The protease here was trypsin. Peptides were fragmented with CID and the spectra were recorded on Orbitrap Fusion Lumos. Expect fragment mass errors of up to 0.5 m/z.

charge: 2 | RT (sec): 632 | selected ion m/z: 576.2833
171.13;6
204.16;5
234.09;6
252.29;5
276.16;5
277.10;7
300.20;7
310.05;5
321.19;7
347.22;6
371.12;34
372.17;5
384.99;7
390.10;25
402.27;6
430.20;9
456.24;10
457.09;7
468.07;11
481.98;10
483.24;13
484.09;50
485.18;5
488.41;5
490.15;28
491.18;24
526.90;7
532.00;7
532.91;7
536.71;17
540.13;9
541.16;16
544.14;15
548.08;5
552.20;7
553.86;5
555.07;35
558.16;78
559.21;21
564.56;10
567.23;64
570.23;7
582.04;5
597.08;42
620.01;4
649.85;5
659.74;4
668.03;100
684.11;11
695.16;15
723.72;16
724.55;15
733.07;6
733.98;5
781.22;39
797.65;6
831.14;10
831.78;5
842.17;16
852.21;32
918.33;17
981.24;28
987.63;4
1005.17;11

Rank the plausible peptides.
AVEAIAEM[Oxidation]SSK (99%)

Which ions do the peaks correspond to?
234.09 [y2], 468.07 [y4], 597.08 [y5], 668.03 [y6], 781.22 [y7], 852.21 [y8], 981.24 [y9], 371.12 [b4], 484.09 [b5], 555.07 [b6], 684.11 [b7], 831.14 [b8], 918.33 [b9], 1005.17 [b10], 567.23 [p-H2O²⁺], 372.17 [b4 M+1], 485.18 [b5 M+1]